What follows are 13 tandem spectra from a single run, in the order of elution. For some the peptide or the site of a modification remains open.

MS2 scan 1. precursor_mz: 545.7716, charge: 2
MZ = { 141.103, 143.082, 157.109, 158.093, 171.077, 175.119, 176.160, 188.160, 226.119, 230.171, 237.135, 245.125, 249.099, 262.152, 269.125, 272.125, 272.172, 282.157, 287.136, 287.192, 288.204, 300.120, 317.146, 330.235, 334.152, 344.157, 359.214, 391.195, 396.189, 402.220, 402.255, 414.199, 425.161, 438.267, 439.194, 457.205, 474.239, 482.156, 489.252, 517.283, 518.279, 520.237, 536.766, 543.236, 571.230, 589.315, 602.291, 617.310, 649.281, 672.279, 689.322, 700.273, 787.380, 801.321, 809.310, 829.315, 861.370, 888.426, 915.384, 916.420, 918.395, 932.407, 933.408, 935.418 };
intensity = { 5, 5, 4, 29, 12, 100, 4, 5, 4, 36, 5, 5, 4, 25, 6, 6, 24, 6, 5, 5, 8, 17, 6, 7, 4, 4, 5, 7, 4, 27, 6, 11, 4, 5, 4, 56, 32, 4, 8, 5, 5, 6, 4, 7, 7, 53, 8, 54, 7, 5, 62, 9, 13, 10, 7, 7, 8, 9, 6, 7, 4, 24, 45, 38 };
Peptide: (tmt)-GDSGAP(ox)GER (confidence 75%)
Annotation: internal P(ox)G-CO at 143.082, y1-H2O at 157.109, y1-NH3 at 158.093, internal P(ox)G at 171.077, y1 at 175.119, whole tag at 230.171, y2-NH3 at 287.136, b1 at 287.192, internal P(ox)GE at 300.120, y3-NH3 at 344.157, b2 at 402.220, y4-NH3 at 457.205, b3 at 489.252, precursor-H2O²⁺ at 536.766, a5 at 589.315, y6 at 602.291, b5 at 617.310, y7 at 689.322, b7 at 787.380, a8 at 888.426, b8 at 916.420

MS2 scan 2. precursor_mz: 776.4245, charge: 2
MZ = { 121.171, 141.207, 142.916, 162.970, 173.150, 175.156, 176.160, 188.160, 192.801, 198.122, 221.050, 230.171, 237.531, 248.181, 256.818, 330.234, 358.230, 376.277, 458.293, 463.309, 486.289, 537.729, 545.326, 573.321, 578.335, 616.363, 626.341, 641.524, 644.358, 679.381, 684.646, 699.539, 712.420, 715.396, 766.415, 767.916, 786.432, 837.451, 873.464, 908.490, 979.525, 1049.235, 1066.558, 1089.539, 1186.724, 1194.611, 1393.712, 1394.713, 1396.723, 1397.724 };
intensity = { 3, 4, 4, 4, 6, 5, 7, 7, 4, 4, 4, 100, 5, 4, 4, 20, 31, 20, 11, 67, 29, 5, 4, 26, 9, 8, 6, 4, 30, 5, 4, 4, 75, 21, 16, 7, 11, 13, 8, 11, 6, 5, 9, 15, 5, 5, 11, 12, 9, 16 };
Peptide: (tmt)-QQSAAASTDSK(tmt) (confidence 99%)
Monoisotopic mass: 1550.8306 Da
Backbone bonds with an ion: 10 of 10
Annotation: whole tag at 230.171, a1 at 330.234, b1 at 358.230, y1 at 376.277, a2 at 458.293, y2 at 463.309, b2 at 486.289, a3 at 545.326, b3 at 573.321, y3 at 578.335, a4 at 616.363, b4-H2O at 626.341, b4 at 644.358, y4 at 679.381, b5 at 715.396, y5 at 766.415, precursor-NH3²⁺ at 767.916, b6 at 786.432, y6 at 837.451, b7 at 873.464, y7 at 908.490, y8 at 979.525, y9 at 1066.558, b9 at 1089.539, y10 at 1194.611

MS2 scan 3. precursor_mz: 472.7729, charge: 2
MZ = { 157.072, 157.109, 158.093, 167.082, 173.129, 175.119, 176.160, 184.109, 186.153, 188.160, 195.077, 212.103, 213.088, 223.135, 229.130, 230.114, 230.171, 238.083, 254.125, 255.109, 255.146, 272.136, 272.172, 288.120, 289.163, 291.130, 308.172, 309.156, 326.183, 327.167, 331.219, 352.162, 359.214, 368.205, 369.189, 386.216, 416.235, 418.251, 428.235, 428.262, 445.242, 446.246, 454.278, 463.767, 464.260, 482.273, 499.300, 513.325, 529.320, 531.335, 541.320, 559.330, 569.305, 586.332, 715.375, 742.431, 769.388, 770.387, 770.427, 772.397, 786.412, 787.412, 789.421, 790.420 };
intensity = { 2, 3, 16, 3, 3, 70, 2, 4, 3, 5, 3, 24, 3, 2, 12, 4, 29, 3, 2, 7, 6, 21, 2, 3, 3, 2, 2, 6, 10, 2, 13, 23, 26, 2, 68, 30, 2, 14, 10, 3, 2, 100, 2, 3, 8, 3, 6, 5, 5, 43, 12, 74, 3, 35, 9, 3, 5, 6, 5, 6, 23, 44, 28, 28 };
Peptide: (tmt)-ESLPGGR (confidence 98%)
Monoisotopic mass: 943.5290 Da
Backbone bonds with an ion: 5 of 6
Annotation: y1-H2O at 157.109, y1-NH3 at 158.093, y1 at 175.119, internal PGG at 212.103, whole tag at 230.171, y3-NH3 at 272.136, y3 at 289.163, a1 at 331.219, b1 at 359.214, y4-H2O at 368.205, y4-NH3 at 369.189, y4 at 386.216, a2 at 418.251, b2-H2O at 428.235, b2 at 446.246, precursor-H2O²⁺ at 463.767, precursor-NH3²⁺ at 464.260, y5-NH3 at 482.273, y5 at 499.300, a3 at 531.335, b3-H2O at 541.320, b3 at 559.330, y6-NH3 at 569.305, y6 at 586.332, a6 at 742.431, b6 at 770.427

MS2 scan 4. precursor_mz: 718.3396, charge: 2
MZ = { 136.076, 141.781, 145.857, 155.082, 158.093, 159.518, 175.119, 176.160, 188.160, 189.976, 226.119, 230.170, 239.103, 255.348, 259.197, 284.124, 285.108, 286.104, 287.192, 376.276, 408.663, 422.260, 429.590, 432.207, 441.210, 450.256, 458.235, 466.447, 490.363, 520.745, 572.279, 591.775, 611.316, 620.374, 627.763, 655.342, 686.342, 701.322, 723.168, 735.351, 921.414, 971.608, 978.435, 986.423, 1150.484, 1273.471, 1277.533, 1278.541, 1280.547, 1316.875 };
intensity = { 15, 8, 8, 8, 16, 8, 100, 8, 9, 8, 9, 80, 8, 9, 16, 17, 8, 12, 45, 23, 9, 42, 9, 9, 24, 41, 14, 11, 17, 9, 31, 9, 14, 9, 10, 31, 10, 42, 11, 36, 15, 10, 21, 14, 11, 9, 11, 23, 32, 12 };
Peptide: (tmt)-GYP(ox)GDEGGPGER (confidence 70%)
Annotation: imm. Y at 136.076, internal GP at 155.082, y1-NH3 at 158.093, y1 at 175.119, whole tag at 230.170, a1 at 259.197, internal PGE at 284.124, internal P(ox)GD at 286.104, b1 at 287.192, a2 at 422.260, y4-NH3 at 441.210, b2 at 450.256, y4 at 458.235, y6 at 572.279, y7 at 701.322, b5 at 735.351, b7 at 921.414, b8 at 978.435, y10 at 986.423

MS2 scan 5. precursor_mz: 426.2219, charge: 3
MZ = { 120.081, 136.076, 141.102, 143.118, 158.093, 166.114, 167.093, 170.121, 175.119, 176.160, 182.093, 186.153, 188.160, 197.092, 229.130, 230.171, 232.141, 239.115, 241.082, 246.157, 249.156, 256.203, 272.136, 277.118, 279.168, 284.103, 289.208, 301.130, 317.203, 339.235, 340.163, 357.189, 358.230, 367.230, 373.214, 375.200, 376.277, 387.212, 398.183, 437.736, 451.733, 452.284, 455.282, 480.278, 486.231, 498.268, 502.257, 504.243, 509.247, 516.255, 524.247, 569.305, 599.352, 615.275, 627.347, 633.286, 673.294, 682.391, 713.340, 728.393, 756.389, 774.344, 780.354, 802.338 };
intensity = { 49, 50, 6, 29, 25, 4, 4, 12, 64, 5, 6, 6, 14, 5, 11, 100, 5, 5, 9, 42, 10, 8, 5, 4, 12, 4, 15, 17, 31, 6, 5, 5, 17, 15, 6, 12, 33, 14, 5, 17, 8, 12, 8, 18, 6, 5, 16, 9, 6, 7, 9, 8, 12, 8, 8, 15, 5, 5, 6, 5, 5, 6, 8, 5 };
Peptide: (tmt)-E(-h2o)RFEEEAR (confidence 90%)
Monoisotopic mass: 1275.6411 Da
Backbone bonds with an ion: 6 of 7
Annotation: imm. F at 120.081, y1-NH3 at 158.093, y1 at 175.119, y2-NH3 at 229.130, whole tag at 230.171, y2 at 246.157, b2²⁺ at 249.156, y3-H2O at 357.189, y3 at 375.200, b4²⁺ at 387.212, b5²⁺ at 451.733, b2-NH3 at 480.278, y4-H2O at 486.231, y4 at 504.243, b6²⁺ at 516.255, y5-H2O at 615.275, b3-NH3 at 627.347, y5 at 633.286, b4-NH3 at 756.389, y6 at 780.354

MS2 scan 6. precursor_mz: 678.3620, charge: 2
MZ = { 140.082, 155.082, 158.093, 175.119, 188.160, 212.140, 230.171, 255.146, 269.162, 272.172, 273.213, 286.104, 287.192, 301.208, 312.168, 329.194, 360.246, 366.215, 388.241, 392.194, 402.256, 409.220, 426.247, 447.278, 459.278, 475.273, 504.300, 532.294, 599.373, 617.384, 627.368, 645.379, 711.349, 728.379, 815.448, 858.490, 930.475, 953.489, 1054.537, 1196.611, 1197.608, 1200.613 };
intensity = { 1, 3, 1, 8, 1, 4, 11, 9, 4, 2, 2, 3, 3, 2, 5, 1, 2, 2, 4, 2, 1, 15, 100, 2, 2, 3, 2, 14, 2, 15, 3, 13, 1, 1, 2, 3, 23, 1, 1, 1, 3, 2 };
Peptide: (tmt)-GTSGLP(ox)GDPGPR (confidence 75%)
Annotation: internal PG at 155.082, y1-NH3 at 158.093, y1 at 175.119, whole tag at 230.171, y2-NH3 at 255.146, y2 at 272.172, internal P(ox)GD at 286.104, b1 at 287.192, y3-NH3 at 312.168, y3 at 329.194, a2 at 360.246, b2 at 388.241, y4-NH3 at 409.220, y4 at 426.247, a3 at 447.278, b3 at 475.273, a4 at 504.300, b4 at 532.294, a5 at 617.384, b5-H2O at 627.368, b5 at 645.379, y7 at 711.349, b7 at 815.448, b8 at 930.475

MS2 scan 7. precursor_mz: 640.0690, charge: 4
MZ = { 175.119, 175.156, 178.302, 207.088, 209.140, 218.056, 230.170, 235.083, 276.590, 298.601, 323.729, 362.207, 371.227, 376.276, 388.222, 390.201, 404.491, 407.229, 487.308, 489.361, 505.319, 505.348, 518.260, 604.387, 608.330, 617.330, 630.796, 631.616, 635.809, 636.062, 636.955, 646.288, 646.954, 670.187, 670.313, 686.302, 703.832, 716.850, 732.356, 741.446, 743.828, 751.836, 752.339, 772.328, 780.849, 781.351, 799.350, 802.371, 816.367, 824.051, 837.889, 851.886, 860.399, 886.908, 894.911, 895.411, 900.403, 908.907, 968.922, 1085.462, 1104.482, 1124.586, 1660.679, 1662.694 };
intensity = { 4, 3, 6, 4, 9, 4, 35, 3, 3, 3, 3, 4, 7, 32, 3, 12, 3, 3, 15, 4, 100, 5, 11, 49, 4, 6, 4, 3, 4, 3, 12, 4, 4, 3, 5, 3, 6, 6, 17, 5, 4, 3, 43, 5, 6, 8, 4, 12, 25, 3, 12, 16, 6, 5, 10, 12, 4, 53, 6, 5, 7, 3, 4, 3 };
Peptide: (tmt)-C(cam)QVDENERQN(deam)GAANHVEK(tmt) (confidence 95%)
Monoisotopic mass: 2556.2393 Da
Backbone bonds with an ion: 14 of 17
Annotation: whole tag at 230.170, a1 at 362.207, y4²⁺ at 371.227, y1 at 376.276, b1 at 390.201, y2-H2O at 487.308, y2 at 505.319, b2 at 518.260, y3 at 604.387, b3 at 617.330, b8²⁺ at 630.796, precursor-NH3⁴⁺ at 635.809, precursor-NH3⁴⁺+i at 636.062, b4 at 732.356, y4 at 741.446, b10-NH3²⁺ at 743.828, b10²⁺ at 752.339, b11²⁺ at 780.849, b11²⁺+i at 781.351, b12²⁺ at 816.367, b13²⁺ at 851.886, b14-NH3²⁺ at 900.403, b14²⁺ at 908.907, b15-NH3²⁺ at 968.922, b7 at 1104.482

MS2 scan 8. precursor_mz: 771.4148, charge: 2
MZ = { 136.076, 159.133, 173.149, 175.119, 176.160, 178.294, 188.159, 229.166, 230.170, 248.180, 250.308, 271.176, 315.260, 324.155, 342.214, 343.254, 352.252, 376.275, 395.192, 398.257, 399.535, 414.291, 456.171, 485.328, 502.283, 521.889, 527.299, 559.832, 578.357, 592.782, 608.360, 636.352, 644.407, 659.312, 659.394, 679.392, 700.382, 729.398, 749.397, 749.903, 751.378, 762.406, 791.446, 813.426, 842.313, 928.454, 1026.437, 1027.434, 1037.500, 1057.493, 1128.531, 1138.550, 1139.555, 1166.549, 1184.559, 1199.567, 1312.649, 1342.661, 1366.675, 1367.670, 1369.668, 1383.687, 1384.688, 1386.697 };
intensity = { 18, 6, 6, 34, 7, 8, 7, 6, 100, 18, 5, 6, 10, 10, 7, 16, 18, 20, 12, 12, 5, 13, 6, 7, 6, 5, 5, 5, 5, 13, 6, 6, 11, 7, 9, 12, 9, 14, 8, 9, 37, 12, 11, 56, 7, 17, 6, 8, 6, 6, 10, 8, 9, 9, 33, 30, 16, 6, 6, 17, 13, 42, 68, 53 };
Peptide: (tmt)-LAAEDATNEK(tmt) plus a sodium ion in place of a proton (+21.982 Da), site not determined (confidence 90%)
Annotation: whole tag at 230.170, a1 at 315.260, b1 at 343.254, y1 at 376.275, b2 at 414.291, b3 at 485.328, y2 at 527.299, b5 at 729.398, precursor-H2O²⁺ at 762.406, y5 at 813.426, y6 at 928.454, y7 at 1057.493, y8 at 1128.531, a9 at 1138.550, a9+i at 1139.555, b9 at 1166.549, y9 at 1199.567

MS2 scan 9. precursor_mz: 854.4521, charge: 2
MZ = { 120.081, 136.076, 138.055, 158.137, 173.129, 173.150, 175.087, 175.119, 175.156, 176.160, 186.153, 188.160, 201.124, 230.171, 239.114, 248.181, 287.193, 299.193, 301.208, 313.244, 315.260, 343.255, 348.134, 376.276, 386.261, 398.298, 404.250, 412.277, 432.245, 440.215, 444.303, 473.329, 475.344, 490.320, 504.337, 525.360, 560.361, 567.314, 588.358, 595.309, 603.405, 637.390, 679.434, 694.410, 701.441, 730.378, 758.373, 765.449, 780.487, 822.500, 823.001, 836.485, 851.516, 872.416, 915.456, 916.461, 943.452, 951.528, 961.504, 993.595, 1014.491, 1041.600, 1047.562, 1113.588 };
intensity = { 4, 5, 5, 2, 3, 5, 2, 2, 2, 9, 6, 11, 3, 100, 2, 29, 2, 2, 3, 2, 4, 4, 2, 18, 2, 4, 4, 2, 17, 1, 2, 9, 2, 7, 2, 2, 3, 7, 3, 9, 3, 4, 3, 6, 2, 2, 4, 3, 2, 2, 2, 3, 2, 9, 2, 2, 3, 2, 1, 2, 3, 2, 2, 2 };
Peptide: (tmt)-W(ox)YYNAAGFNK(tmt) (confidence 90%)
Monoisotopic mass: 1706.8822 Da
Backbone bonds with an ion: 9 of 9
Annotation: imm. F at 120.081, imm. Y at 136.076, whole tag at 230.171, y1 at 376.276, a1 at 404.250, b1 at 432.245, y2 at 490.320, a2 at 567.314, b2 at 595.309, y3 at 637.390, y4 at 694.410, a3 at 730.378, b3 at 758.373, y5 at 765.449, y6 at 836.485, b4 at 872.416, a5 at 915.456, a5+i at 916.461, b5 at 943.452, b6 at 1014.491, y8 at 1113.588

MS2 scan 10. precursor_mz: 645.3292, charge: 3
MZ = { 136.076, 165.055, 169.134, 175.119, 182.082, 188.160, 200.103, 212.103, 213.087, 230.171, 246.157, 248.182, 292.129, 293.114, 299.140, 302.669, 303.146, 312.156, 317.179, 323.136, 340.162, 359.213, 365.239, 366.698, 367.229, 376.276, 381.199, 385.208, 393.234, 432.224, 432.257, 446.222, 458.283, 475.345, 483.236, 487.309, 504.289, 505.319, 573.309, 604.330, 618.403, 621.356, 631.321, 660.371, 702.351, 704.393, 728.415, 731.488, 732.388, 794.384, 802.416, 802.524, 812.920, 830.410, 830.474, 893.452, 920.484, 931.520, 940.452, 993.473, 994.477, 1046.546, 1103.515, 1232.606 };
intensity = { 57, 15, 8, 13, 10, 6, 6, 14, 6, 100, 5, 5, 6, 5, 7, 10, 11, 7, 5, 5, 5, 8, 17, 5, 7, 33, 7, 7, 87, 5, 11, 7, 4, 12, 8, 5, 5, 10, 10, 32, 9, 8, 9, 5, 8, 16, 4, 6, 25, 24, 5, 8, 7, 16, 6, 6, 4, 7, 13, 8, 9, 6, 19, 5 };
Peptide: (tmt)-YPNQVYYRPVDQY (confidence 99%)
Monoisotopic mass: 1932.9573 Da
Backbone bonds with an ion: 7 of 12
Annotation: imm. Y at 136.076, y1 at 182.082, whole tag at 230.171, y2-H2O at 292.129, y2-NH3 at 293.114, internal PVD at 312.156, internal PNQ at 340.162, a1 at 365.239, b1 at 393.234, internal YYR at 483.236, b3 at 604.330, a4 at 704.393, b4 at 732.388, b11²⁺ at 812.920, y7 at 940.452, y8 at 1103.515

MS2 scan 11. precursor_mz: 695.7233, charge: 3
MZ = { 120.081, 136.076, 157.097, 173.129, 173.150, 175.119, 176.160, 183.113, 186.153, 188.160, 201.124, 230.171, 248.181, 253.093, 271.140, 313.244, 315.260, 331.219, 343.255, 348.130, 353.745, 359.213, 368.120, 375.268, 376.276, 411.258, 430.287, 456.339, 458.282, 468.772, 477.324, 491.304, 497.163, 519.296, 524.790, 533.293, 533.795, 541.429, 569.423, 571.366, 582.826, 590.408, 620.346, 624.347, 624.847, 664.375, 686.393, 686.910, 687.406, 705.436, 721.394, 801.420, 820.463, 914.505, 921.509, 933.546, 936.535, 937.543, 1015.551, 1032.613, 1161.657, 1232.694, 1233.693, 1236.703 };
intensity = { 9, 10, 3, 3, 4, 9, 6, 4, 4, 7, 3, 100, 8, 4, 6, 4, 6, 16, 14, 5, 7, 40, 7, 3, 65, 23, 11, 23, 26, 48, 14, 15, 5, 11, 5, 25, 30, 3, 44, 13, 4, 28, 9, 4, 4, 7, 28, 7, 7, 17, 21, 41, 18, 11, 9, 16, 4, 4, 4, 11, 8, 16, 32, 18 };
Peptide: (tmt)-LILHDDEVTVTEDK(tmt) (confidence 99%)
Monoisotopic mass: 2084.1407 Da
Backbone bonds with an ion: 13 of 13
Annotation: whole tag at 230.171, a1 at 315.260, b1 at 343.255, b4²⁺ at 353.745, internal HDD at 368.120, y1 at 376.276, b5²⁺ at 411.258, b2 at 456.339, b6²⁺ at 468.772, y2 at 491.304, internal HDDE at 497.163, b7²⁺ at 533.293, b7²⁺+i at 533.795, a3 at 541.429, b3 at 569.423, b8²⁺ at 582.826, y3 at 620.346, b9-H2O²⁺ at 624.347, b9-H2O²⁺+i at 624.847, y4 at 721.394, y5 at 820.463, y6 at 921.509, b6 at 936.535, b6+i at 937.543

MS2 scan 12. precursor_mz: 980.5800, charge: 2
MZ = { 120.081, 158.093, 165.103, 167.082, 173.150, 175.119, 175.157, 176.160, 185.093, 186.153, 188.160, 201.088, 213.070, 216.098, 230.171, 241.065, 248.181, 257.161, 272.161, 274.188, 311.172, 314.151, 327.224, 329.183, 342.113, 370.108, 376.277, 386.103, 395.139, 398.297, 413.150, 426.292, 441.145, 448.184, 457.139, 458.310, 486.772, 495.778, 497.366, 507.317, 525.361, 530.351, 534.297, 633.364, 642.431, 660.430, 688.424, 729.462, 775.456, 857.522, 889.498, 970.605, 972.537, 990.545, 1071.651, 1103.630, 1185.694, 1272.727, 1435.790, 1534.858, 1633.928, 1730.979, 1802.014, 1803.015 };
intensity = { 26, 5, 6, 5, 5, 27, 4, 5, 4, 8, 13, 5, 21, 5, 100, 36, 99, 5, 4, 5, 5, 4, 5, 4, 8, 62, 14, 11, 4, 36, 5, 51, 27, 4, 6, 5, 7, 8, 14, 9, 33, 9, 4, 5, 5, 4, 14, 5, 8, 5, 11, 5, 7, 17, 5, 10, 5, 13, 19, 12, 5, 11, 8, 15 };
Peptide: (tmt)-PVVYSNTIQSLAAIVR (confidence 99%)
Monoisotopic mass: 1959.1356 Da
Backbone bonds with an ion: 13 of 15
Annotation: y1-NH3 at 158.093, y1 at 175.119, whole tag at 230.171, y2-NH3 at 257.161, internal SLA at 272.161, y2 at 274.188, internal NTI-H2O at 311.172, b1 at 327.224, internal NTI at 329.183, a2 at 398.297, b2 at 426.292, y4 at 458.310, a3 at 497.366, b3 at 525.361, y6 at 642.431, a4 at 660.430, b4 at 688.424, y7 at 729.462, b5 at 775.456, y8 at 857.522, b6 at 889.498, y9 at 970.605, b7-H2O at 972.537, b7 at 990.545, y10 at 1071.651, b8 at 1103.630, y11 at 1185.694, y12 at 1272.727, y13 at 1435.790, y14 at 1534.858, y15 at 1633.928

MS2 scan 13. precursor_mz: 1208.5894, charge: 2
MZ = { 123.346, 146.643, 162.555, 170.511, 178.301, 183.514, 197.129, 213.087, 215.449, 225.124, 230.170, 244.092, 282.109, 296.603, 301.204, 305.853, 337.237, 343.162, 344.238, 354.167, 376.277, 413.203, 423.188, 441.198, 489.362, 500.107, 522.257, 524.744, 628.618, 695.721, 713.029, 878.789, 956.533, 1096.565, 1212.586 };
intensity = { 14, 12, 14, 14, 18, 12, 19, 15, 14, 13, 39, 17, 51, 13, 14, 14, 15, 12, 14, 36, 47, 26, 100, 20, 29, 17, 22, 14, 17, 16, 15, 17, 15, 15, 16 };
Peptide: (tmt)-QSLAQQAC(cam)SSMAEM(ox)DK(tmt)R picked at isotope +1 (confidence 20%); (tmt)-QSLAQQ(deam)AC(cam)SSM(ox)AEMDK(tmt)R (confidence 10%); (tmt)-QSLAQ(deam)QAC(cam)SSM(ox)AEMDK(tmt)R (confidence 10%); (tmt)-Q(deam)SLAQQAC(cam)SSM(ox)AEMDK(tmt)R (confidence 5%)
Annotation (first sequence): whole tag at 230.170, b7 at 956.533, y8 at 1212.586

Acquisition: Sample from Mus musculus. Sample details: material: spinal cord, Triton X-100 insoluble fraction; extract: 0.5% Triton X-100 insoluble fraction. Protease: trypsin. The spectra were recorded on Orbitrap Fusion Lumos.